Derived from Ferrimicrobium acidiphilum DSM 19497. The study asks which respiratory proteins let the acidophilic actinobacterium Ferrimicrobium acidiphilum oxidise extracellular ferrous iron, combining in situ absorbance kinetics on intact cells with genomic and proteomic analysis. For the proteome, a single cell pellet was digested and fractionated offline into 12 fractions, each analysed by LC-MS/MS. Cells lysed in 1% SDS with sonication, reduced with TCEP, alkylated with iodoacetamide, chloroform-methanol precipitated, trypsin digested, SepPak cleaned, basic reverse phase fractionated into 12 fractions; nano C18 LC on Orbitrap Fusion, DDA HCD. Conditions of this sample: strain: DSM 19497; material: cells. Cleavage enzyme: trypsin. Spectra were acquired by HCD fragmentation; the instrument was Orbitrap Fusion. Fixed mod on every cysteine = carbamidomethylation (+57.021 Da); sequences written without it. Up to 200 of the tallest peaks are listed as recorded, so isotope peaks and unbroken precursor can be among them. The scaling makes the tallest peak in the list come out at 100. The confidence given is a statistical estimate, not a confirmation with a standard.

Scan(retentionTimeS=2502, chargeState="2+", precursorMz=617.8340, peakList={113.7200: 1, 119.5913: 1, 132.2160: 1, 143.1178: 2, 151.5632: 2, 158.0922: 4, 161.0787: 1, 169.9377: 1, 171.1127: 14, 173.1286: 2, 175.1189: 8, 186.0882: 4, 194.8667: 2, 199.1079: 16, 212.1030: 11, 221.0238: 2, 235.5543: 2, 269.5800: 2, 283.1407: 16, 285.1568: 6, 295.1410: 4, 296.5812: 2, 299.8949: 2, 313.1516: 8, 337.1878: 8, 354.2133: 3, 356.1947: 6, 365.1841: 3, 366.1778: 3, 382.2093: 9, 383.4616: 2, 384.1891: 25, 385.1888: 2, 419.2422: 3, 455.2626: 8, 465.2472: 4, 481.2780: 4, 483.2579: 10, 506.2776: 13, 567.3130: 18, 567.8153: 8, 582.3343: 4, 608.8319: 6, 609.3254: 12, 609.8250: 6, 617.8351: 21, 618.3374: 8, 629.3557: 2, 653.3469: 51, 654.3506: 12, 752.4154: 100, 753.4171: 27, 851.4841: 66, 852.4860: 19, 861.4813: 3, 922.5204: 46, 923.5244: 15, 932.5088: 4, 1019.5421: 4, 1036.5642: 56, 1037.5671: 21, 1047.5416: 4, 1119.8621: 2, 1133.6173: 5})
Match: TPNAVVFSMLR [0.99]
Chemical formula: C55H91N15O15S; Calculated mass: 1233.6540 Da; Precursor mass error: -0.4 ppm; Explained intensity: 92%; Protein match: Colanic acid/biofilm transcriptional regulator (FEAC_12430, A0A0D8FVD7); Species: Ferrimicrobium acidiphilum; Stretches of unproven order: M9-L10
Labelled peaks:
- y1-NH3+, 158.0922
- a2+, 171.1127
- y1+, 175.1189
- int NA, 186.0882
- b2+, 199.1079
- int PN, 212.1030
- int PNA, 283.1407
- a3+, 285.1568
- b3-H2O+, 295.1410
- b3+, 313.1516
- a4+, 356.1947
- b4-H2O+, 366.1778
- int PNAV, 382.2093
- b4+, 384.1891
- b4+ iso1, 385.1888
- y3+, 419.2422
- a5+, 455.2626
- b5-H2O+, 465.2472
- int PNAVV, 481.2780
- b5+, 483.2579
- y4+, 506.2776
- y10++, 567.3130
- y10++ iso1, 567.8153
- precursor-H2O++, 608.8319
- precursor-NH3++, 609.3254
- precursor-NH3++ iso1, 609.8250
- precursor++, 617.8351
- precursor++ iso1, 618.3374
- y5+, 653.3469
- y5+ iso1, 654.3506
- y6+, 752.4154
- y6+ iso1, 753.4171
- y7+, 851.4841
- y7+ iso1, 852.4860
- y8+, 922.5204
- y8+ iso1, 923.5244
- y9-NH3+, 1019.5421
- y9+, 1036.5642
- y9+ iso1, 1037.5671
- y10+, 1133.6173